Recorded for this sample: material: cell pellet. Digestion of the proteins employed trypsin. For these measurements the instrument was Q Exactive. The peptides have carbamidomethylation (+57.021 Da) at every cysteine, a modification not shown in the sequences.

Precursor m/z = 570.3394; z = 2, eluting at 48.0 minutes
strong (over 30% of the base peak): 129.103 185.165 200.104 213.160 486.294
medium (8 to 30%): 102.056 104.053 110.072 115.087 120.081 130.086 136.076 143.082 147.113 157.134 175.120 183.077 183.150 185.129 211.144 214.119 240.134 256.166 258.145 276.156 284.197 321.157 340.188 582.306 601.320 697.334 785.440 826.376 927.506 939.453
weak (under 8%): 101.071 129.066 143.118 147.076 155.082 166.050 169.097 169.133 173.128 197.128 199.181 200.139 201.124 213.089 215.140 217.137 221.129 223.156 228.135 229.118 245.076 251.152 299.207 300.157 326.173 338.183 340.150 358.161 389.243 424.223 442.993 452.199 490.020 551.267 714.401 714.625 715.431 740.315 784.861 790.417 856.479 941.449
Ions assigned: 102.056 (immonium E) | 115.087 (AA-CO internal) | 129.103 (y1-H2O) | 130.086 (y1-NH3) | 143.082 (AA internal) | 147.113 (y1) | 157.134 (LA-CO internal) | 183.150 (PI-CO internal) | 185.129 (LA internal) | 185.165 (a2) | 201.124 (LD-CO internal) | 211.144 (PI internal) | 213.089 (DP internal) | 213.160 (b2) | 214.119 (AAA internal) | 229.118 (LD internal) | 256.166 (LAA internal) | 258.145 (y2-H2O) | 276.156 (y2) | 284.197 (b3) | 300.157 (ALD internal) | 326.173 (LDP internal) | 340.188 (PIE internal) | 389.243 (y3) | 486.294 (y4) | 601.320 (y5) | 714.401 (y6) | 785.440 (y7) | 856.479 (y8)
Top candidate: VLAAALDPIEK
Probability correct: 99%
Modifications: none
Molecular formula: C52H90N12O16
Theoretical neutral mass: 1138.6598 Da
Precursor mass error: +3.9 ppm
Bond coverage: 9 of 10
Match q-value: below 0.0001
Source protein: AmmeMemoRadiSam system radical SAM enzyme (amrS, A0A0B7GXE0)
Precursor neutral mass: 1138.664 Da
Order not shown by the fragments: V1-L2